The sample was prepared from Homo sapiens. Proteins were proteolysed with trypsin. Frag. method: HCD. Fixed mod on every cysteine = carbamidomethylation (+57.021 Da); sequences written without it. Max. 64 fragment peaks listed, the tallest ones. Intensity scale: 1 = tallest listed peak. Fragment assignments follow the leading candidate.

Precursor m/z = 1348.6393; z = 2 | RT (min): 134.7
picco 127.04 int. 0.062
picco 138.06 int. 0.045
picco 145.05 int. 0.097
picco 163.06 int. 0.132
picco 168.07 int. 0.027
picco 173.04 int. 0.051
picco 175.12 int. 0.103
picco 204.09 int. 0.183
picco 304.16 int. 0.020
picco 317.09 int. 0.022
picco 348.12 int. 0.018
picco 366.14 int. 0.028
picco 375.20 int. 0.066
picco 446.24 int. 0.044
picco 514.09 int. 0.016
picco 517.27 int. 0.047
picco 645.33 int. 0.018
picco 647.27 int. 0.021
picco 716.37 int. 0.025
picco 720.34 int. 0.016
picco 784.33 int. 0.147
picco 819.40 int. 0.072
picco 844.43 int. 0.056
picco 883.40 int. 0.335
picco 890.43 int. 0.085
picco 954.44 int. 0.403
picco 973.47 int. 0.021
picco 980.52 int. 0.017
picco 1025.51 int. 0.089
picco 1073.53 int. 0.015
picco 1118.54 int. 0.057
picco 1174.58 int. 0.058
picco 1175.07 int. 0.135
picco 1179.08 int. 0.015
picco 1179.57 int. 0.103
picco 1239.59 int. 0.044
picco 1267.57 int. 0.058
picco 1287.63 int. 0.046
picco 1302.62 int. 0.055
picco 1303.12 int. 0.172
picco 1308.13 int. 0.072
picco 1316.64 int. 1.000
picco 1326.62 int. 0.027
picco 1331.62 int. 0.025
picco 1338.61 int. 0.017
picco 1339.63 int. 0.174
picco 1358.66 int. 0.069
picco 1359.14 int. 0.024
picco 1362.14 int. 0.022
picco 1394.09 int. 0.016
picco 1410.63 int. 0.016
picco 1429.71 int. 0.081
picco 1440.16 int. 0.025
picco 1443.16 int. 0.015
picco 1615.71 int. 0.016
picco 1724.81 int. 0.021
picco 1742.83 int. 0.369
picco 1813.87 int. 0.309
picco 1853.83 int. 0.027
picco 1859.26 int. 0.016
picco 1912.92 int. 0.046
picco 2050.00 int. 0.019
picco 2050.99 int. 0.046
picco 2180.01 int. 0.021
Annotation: 1316.64 parent-CH4SO 2+, 954.44 b9, 1742.83 y17, 883.40 b8, 1813.87 y18, 1339.63 parent-H2O 2+, 784.33 b7, 1175.07 y23 2+, 175.12 y1, 1025.51 y20 2+, 890.43 b9-CH4SO, 1429.71 y14, 819.40 b8-CH4SO, 1358.66 y13, 375.20 y3, 1267.57 b12, 1118.54 y22 2+, 844.43 y8, 517.27 y5, 1287.63 y12, 1912.92 y19, 2050.99 y20 isotope, 1239.59 y24 2+, 446.24 y4, 716.37 y7, 1724.81 y17-H2O, 647.27 b6, 2180.01 b21, 973.47 y9, 304.16 y2, 2050.00 y20, 645.33 y6, 348.12 b3, 1338.61 b13
Suggested sequence: M(ox)AEIGEHVAPSEAANSLEQAQAAAER (near certain)
Calculated monoisotopic mass: 2695.2508 Da
Error: +4.9 ppm
Explained intensity: 74%
Bond coverage: 19 of 25
Protein match: Multifunctional protein CAD (CAD, P27708)
Taxon: Homo sapiens